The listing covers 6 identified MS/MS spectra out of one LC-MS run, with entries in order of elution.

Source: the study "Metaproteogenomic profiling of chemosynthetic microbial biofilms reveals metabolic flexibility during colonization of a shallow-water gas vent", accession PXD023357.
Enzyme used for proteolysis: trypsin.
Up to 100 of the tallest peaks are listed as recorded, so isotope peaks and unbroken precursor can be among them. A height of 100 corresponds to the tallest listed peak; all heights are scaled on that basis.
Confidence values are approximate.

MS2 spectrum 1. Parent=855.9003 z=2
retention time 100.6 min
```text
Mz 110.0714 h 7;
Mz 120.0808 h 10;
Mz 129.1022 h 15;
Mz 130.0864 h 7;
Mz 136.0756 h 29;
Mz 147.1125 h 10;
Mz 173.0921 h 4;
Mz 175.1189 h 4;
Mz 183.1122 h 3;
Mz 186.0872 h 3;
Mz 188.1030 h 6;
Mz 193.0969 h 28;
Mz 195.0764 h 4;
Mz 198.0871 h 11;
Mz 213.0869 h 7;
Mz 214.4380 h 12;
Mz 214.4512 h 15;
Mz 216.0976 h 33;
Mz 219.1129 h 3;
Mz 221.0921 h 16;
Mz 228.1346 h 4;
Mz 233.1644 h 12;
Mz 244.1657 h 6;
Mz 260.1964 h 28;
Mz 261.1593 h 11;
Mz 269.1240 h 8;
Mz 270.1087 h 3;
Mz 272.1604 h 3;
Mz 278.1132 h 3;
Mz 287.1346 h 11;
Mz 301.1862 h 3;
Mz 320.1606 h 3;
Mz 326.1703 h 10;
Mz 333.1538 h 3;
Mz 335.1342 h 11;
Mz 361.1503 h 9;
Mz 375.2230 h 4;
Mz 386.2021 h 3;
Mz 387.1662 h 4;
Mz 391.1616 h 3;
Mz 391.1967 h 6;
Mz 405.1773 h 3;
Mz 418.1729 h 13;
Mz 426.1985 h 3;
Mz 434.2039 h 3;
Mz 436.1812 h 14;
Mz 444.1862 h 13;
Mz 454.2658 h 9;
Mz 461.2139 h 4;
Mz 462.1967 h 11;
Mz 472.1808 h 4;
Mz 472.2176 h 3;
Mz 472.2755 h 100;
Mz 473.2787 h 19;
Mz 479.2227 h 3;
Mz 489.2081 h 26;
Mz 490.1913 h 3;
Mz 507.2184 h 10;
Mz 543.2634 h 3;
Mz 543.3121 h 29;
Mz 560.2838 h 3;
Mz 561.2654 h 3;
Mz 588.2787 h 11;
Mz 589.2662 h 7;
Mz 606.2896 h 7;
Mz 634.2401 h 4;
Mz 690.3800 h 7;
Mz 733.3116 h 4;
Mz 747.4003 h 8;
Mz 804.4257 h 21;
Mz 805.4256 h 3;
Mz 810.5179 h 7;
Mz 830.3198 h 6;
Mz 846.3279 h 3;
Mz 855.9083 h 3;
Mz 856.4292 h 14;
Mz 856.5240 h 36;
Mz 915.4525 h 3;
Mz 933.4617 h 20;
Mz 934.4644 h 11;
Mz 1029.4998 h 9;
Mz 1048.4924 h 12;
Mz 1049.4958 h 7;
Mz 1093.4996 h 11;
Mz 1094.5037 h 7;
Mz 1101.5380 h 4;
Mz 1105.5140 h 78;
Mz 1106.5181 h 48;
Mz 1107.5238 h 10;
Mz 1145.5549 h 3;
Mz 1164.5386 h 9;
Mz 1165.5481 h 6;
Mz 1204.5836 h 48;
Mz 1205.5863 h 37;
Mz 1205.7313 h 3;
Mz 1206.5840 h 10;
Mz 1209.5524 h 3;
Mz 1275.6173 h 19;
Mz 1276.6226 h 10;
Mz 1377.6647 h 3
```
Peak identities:
147.11,y1 +K
260.20,y2 +L
375.22,y3 +D
472.28,y4 +P
543.31,y5 +A
690.38,y6 +F
747.40,y7 +G
804.43,y8 +G
933.46,y9 +E
1048.49,y10 +D
1105.51,y11 +G
1204.58,y12 +V
1275.62,y13 +A
221.09,b2 +GY
335.13,b3 +N
436.18,b4 +T
507.22,b5 +A
606.29,b6 +V
129.10,y1-H2O
130.09,y1-NH3
454.27,y4-H2O
915.45,y9-H2O
418.17,b4-H2O
489.21,b5-H2O
490.19,b5-NH3
588.28,b6-H2O
589.27,b6-NH3
193.10,a2
479.22,a5
173.09,int. TA
188.10,int. NT-CO
198.09,int. NT-H2O
213.09,int. PD
216.10,int. NT
219.11,int. FA
228.13,int. AVG
269.12,int. NTA-H2O
272.16,int. TAV
278.11,int. YN
287.13,int. NTA
326.17,int. PDL
333.15,int. GGFA
386.20,int. NTAV
391.16,int. EGGF
120.08,immonium F
136.08,immonium Y
473.28,y4 iso1
805.43,y8 iso1
934.46,y9 iso1
1049.50,y10 iso1
1106.52,y11 iso1
1107.52,y11 iso2
1205.59,y12 iso1
1206.58,y12 iso2
1276.62,y13 iso1
Candidates:
- GYNTAVGDEGGFAPDLK	99%
Matched intensity: 75% | Backbone bonds with an ion: 15 of 16 | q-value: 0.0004 | Precursor neutral mass: 1709.786 Da

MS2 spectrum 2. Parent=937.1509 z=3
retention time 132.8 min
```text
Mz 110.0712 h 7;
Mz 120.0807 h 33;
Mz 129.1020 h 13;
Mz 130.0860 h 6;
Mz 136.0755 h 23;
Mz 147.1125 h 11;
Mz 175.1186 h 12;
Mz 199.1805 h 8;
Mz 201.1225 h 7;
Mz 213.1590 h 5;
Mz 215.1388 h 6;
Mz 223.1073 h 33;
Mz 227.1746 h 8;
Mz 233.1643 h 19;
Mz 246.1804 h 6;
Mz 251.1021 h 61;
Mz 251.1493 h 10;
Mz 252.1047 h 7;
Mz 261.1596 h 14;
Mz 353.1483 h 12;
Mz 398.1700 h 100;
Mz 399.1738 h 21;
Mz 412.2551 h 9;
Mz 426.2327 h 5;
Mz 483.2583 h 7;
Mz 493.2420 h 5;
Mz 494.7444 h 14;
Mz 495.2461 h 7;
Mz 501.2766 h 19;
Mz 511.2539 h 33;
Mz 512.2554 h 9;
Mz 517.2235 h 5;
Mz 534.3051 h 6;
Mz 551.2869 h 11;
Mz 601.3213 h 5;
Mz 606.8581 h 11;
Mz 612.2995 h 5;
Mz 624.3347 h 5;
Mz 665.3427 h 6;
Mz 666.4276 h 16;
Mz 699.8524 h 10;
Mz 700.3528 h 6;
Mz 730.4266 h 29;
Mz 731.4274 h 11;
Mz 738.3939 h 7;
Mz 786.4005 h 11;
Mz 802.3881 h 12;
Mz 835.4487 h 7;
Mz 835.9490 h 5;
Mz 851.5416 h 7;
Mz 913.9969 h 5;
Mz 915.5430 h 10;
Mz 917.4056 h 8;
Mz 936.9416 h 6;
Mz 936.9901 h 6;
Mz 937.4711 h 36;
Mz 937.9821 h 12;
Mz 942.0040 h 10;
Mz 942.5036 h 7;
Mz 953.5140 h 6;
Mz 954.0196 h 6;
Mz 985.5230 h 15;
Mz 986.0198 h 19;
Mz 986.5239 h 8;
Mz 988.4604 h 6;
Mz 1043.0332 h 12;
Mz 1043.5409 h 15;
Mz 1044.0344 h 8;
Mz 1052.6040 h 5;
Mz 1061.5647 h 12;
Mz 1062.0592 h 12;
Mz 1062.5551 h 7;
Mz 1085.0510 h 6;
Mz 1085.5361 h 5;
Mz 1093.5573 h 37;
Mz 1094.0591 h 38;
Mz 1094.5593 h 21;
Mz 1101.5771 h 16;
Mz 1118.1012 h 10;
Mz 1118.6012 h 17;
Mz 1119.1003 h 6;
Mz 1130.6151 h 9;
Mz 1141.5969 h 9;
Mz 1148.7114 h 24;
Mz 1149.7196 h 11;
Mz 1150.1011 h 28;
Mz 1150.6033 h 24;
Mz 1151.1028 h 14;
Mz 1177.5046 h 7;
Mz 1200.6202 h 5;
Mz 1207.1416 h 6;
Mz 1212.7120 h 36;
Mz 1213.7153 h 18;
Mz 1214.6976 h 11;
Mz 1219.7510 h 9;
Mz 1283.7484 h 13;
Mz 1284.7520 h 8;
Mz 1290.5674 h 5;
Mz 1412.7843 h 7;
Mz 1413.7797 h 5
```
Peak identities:
175.12,y1 +R
534.31,y4 +LVM(ox)
730.43,y6 +PV
915.54,y8 +GK
1212.71,y11 +PSL
606.86,y11^2
1283.75,y12 +A
1412.78,y13 +E
835.45,y15^2 +QE
942.00,y18^2 +GGV
985.52,y19^2 +S
1043.03,y20^2 +D
1093.56,y21^2 +T
1150.10,y22^2 +I
251.10,b2 +SY
398.17,b3 +F
511.25,b4 +I
624.33,b5 +I
666.43,y6-CH4SO
851.54,y8-CH4SO
1148.71,y11-CH4SO
1219.75,y12-CH4SO
1061.56,y21-CH4SO^2
1118.10,y22-CH4SO^2
493.24,b4-H2O
223.11,a2
483.26,a4
199.18,int. II-CO
201.12,int. SL
213.16,int. VL
215.14,int. IT
227.17,int. II
233.16,int. FI-CO
261.16,int. FI
120.08,immonium F
136.08,immonium Y
252.10,b2 iso1
399.17,b3 iso1
512.26,b4 iso1
731.43,y6 iso1
835.95,y15^2 iso1
942.50,y18^2 iso1
986.02,y19^2 iso1
986.52,y19^2 iso2
1043.54,y20^2 iso1
1044.03,y20^2 iso2
1062.06,y21-CH4SO^2 iso1
1062.56,y21-CH4SO^2 iso2
1094.06,y21^2 iso1
1094.56,y21^2 iso2
1118.60,y22-CH4SO^2 iso1
1119.10,y22-CH4SO^2 iso2
1149.72,y11-CH4SO iso1
1150.60,y22^2 iso1
1151.10,y22^2 iso2
1213.72,y11 iso1
1284.75,y12 iso1
1413.78,y13 iso1
Candidates:
- SYFIITDSGGVQEEAPSLGKPVLVM(ox)R	99%
Matched intensity: 72% | Backbone bonds with an ion: 15 of 25 | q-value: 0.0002 | Precursor neutral mass: 2808.431 Da

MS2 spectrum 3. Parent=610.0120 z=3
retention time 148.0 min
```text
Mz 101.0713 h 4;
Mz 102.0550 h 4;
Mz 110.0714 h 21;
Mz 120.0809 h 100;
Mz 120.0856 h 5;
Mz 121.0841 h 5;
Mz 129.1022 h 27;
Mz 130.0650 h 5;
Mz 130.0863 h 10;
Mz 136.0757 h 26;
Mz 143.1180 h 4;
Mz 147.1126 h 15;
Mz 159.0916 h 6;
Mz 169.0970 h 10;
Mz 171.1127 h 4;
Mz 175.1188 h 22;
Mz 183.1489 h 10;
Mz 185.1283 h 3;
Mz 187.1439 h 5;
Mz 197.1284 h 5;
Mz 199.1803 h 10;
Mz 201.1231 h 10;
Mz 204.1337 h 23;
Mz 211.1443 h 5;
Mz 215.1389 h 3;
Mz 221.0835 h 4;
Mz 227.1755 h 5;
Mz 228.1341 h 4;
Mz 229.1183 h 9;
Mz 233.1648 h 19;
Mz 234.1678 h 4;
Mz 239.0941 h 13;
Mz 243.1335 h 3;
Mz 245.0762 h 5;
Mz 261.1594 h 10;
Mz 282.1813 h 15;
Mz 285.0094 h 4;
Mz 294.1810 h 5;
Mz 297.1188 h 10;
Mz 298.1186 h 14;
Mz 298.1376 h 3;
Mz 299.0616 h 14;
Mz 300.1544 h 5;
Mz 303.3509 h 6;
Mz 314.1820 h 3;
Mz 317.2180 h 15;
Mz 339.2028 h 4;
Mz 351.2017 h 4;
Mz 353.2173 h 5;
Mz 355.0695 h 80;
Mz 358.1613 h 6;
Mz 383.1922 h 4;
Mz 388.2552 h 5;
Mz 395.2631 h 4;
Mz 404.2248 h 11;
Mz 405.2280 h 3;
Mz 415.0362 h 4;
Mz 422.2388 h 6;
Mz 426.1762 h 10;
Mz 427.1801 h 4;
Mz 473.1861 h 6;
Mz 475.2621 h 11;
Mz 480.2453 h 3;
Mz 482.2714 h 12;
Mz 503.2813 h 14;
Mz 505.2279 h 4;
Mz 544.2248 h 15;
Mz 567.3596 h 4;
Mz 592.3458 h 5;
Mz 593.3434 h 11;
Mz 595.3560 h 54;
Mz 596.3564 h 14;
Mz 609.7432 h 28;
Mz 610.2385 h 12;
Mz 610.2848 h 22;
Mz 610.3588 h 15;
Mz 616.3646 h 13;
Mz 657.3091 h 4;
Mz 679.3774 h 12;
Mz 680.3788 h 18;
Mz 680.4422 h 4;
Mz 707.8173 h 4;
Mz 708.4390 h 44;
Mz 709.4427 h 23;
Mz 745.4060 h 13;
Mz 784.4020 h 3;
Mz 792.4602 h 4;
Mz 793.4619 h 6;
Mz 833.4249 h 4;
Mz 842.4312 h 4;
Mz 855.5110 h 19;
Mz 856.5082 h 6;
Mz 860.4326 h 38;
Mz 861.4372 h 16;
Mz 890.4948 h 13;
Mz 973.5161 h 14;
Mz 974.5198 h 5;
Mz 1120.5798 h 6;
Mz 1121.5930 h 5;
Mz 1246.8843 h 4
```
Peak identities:
147.11,y1 +K
204.13,y2 +G
317.22,y3 +I
388.26,y4 +A
503.28,y5 +D
616.36,y6 +I
745.41,y7 +E
860.43,y8 +D
973.52,y9 +I
1120.58,y10 +F
314.18,b3 +KNA
482.27,b5 +PA
595.36,b6 +I
708.44,b7 +I
855.51,b8 +F
129.10,y1-H2O
130.09,y1-NH3
842.43,y8-H2O
567.36,a6
680.44,a7
282.18,int. PAI
300.15,int. IDA
353.22,int. APAI
358.16,int. IDE
395.26,int. PAII
473.19,int. DEID
505.23,int. FIDE
102.06,immonium E
120.08,immonium F
121.08,immonium F iso1
596.36,b6 iso1
709.44,b7 iso1
856.51,b8 iso1
861.44,y8 iso1
974.52,y9 iso1
1121.59,y10 iso1
Candidates:
- KNAPAIIFIDEIDAIGK	99%
Matched intensity: 48% | Backbone bonds with an ion: 13 of 16 | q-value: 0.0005 | Precursor neutral mass: 1827.014 Da

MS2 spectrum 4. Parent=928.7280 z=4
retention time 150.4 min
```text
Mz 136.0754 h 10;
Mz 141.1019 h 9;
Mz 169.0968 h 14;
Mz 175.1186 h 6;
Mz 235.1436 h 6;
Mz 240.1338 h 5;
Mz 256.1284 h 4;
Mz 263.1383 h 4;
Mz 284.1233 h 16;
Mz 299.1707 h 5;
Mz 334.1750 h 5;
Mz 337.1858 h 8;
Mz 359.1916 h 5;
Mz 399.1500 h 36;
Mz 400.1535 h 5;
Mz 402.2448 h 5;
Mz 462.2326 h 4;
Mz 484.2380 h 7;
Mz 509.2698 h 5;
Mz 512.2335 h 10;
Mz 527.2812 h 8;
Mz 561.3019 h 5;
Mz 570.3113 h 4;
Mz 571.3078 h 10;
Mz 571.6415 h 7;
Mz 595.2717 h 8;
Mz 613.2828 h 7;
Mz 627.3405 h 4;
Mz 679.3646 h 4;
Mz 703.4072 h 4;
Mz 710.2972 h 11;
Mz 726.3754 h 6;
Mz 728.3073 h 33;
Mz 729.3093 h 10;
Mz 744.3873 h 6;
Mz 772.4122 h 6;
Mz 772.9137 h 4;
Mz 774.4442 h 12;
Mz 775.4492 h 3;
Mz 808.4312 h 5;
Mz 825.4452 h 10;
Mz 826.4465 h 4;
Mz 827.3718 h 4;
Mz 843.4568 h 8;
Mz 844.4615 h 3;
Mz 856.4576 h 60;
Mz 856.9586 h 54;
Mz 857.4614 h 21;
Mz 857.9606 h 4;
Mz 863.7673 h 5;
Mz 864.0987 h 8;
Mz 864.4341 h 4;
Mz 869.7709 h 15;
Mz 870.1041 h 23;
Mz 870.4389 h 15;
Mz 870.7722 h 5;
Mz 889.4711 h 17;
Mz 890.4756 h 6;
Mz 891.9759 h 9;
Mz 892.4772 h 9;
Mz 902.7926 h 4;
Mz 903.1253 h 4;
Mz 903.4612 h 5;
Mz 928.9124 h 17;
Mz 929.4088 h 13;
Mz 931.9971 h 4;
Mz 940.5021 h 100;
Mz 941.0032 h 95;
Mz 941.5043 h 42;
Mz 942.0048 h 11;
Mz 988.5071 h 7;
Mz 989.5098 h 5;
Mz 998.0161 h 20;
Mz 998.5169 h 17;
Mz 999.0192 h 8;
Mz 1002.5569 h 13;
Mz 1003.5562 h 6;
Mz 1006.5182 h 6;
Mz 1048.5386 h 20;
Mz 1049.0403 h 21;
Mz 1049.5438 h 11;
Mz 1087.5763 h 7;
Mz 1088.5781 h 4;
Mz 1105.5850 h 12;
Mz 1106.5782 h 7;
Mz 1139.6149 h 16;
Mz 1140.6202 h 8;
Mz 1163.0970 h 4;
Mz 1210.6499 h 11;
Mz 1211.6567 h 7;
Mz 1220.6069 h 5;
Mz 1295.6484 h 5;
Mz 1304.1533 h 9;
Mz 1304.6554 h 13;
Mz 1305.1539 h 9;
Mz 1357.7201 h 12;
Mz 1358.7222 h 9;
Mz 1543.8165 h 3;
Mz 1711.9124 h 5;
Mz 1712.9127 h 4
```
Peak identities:
175.12,y1 +R
402.24,y3 +LN
703.41,y6 +TTV
774.44,y7 +A
889.47,y8 +D
1002.56,y9 +L
1139.61,y10 +H
570.31,y10^2
1210.65,y11 +A
1357.72,y12 +F
679.36,y12^2
1543.82,y14 +SV
772.41,y14^2
1711.91,y16 +PA
856.46,y16^2
571.31,y16^3
891.98,y17^2 +A
940.50,y18^2 +P
627.34,y18^3
998.02,y19^2 +D
1048.54,y20^2 +T
1304.15,y25^2
869.77,y25^3
902.79,y26^3 +V
359.19,b4
744.39,b8
843.46,b9 +V
1006.52,b10 +Y
1105.59,b11 +V
561.30,y10-H2O^2
932.00,y18-NH3^2
240.13,b3-H2O
527.28,b6-H2O
726.38,b8-H2O
825.45,b9-H2O
988.51,b10-H2O
1087.58,b11-H2O
141.10,int. PA-CO
169.10,int. PA
235.14,int. VY-CO
256.13,int. PAS
263.14,int. VY
284.12,int. PAD
299.17,int. VQA
334.18,int. AVY
337.19,int. PAPA
399.15,int. PADD
462.23,int. QAVY
512.23,int. PADDL
613.28,int. PADDLT
136.08,immonium Y
400.15,int. PADD iso1
571.64,y16^3 iso1
772.91,y14^2 iso1
775.45,y7 iso1
826.45,b9-H2O iso1
844.46,b9 iso1
856.96,y16^2 iso1
857.46,y16^2 iso2
857.96,y16^2 iso3
870.10,y25^3 iso1
870.44,y25^3 iso2
870.77,y25^3 iso3
890.48,y8 iso1
892.48,y17^2 iso1
903.13,y26^3 iso1
903.46,y26^3 iso2
941.00,y18^2 iso1
941.50,y18^2 iso2
942.00,y18^2 iso3
989.51,b10-H2O iso1
998.52,y19^2 iso1
999.02,y19^2 iso2
1003.56,y9 iso1
1049.04,y20^2 iso1
1049.54,y20^2 iso2
1088.58,b11-H2O iso1
1140.62,y10 iso1
1211.66,y11 iso1
1304.66,y25^2 iso1
1305.15,y25^2 iso2
1358.72,y12 iso1
1712.91,y16 iso1
Candidates:
- GSITSVQAVYVPADDLTDPAPASVFAHLDATTVLNR	99%
Matched intensity: 87% | Backbone bonds with an ion: 20 of 35 | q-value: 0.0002 | Precursor neutral mass: 3710.883 Da

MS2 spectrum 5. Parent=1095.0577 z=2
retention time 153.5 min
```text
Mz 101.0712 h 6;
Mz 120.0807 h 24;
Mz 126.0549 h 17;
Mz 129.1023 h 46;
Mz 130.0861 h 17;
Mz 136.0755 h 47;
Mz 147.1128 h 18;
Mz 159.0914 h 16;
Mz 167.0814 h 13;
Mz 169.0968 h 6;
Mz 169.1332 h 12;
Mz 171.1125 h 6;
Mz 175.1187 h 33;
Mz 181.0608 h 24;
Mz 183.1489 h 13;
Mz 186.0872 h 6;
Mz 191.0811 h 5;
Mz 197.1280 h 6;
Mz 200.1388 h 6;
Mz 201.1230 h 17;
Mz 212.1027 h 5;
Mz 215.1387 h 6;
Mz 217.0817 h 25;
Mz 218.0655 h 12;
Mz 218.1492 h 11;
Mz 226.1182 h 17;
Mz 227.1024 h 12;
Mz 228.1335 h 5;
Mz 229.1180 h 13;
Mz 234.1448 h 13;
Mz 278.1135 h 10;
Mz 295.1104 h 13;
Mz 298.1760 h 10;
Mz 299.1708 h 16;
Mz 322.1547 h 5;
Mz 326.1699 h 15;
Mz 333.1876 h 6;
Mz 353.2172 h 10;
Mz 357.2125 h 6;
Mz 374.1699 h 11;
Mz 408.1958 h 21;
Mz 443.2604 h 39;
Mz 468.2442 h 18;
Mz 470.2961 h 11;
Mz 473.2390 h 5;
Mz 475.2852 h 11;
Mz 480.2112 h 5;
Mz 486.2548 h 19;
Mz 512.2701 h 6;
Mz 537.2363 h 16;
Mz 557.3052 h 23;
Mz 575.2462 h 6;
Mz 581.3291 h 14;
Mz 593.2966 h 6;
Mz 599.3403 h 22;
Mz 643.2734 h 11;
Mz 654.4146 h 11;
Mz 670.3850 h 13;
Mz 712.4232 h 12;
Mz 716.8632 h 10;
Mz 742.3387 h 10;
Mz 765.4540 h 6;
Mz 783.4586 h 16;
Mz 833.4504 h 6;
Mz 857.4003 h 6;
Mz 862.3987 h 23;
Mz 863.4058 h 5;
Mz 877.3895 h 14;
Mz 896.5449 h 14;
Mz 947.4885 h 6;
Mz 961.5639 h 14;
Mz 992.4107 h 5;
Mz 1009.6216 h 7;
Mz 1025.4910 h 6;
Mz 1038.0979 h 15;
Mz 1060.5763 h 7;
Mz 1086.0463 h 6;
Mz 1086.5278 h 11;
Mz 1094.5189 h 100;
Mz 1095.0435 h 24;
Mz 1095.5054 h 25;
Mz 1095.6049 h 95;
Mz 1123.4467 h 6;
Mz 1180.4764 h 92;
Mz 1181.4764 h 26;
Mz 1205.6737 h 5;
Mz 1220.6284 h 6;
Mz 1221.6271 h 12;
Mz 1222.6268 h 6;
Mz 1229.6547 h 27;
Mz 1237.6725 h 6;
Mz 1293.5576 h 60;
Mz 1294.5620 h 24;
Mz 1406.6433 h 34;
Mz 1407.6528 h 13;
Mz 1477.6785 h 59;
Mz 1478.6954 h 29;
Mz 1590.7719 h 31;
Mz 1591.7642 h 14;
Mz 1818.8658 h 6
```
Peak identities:
175.12,y1 +R
877.39,y7
992.41,y8 +D
1123.45,y9 +M
1180.48,y10 +G
1293.56,y11 +L
1406.64,y12 +I
1477.68,y13 +A
1590.77,y14 +I
1818.87,y16 +DI
486.25,b4
599.34,b5 +I
712.42,b6 +I
783.46,b7 +A
896.54,b8 +I
1009.62,b9 +L
353.22,b3-H2O
468.24,b4-H2O
581.33,b5-H2O
765.45,b7-H2O
215.14,a2
1086.05,prec-H2O^2
1086.53,prec-NH3^2
357.21,int. LKD
470.30,int. LKDI
1181.48,y10 iso1
1294.56,y11 iso1
1407.65,y12 iso1
1591.76,y14 iso1
Candidates:
- ELKDIIAILGMDELSEEDR	99%
Matched intensity: 35% | Backbone bonds with an ion: 11 of 18 | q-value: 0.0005 | Precursor neutral mass: 2188.101 Da

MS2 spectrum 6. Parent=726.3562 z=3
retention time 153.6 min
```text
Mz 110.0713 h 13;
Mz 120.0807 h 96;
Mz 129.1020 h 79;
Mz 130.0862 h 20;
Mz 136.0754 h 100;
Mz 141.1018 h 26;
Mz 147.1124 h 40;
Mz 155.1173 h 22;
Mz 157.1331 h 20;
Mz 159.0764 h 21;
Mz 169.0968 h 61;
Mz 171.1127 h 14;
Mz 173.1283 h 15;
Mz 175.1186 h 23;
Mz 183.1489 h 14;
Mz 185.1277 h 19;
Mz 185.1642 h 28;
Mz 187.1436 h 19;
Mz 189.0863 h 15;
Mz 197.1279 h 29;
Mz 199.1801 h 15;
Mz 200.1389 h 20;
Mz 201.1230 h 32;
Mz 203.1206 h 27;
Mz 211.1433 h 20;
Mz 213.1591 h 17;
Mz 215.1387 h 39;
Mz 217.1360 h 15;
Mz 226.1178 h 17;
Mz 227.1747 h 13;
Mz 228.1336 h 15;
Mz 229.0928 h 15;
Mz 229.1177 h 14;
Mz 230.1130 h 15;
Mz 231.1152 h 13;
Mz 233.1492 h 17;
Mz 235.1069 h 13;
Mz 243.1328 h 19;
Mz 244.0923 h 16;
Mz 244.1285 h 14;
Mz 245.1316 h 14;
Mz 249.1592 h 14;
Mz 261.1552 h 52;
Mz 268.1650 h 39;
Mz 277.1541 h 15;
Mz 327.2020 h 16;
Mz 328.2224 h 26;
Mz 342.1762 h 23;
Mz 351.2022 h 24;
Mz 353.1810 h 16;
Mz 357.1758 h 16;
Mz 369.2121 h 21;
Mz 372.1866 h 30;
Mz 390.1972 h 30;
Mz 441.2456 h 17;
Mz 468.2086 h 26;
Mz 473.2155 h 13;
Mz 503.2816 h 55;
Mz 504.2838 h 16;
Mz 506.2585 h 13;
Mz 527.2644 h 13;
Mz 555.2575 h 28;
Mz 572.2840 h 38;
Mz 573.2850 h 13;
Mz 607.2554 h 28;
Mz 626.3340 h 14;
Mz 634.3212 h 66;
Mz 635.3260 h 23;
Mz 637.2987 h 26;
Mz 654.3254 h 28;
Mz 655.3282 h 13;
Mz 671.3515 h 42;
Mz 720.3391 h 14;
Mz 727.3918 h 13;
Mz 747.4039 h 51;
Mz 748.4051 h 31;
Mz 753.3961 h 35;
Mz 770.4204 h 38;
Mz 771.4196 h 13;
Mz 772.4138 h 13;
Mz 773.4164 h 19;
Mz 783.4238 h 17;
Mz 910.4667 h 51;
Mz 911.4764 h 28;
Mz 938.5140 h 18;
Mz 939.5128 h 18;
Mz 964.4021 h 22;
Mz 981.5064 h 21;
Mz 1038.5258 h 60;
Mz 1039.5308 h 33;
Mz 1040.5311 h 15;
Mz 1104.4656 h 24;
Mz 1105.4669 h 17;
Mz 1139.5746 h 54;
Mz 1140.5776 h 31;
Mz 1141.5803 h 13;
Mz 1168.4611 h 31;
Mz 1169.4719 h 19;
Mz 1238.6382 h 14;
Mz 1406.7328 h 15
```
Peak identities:
147.11,y1 +K
607.26,y5
720.34,y6 +L
964.40,y8 +DE
1168.46,y10 +GM(ox)
243.13,b2 +EL
783.42,b7
129.10,y1-H2O
130.09,y1-NH3
244.13,y2-H2O
1104.47,y10-CH4SO
353.18,b3-H2O
468.21,b4-H2O
215.14,a2
1105.47,y10-CH4SO iso1
1169.47,y10 iso1
Candidates:
- ELQDIIAILGM(ox)DELSEEDK	90%
Matched intensity: 17% | Backbone bonds with an ion: 7 of 18 | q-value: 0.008 | Precursor neutral mass: 2176.047 Da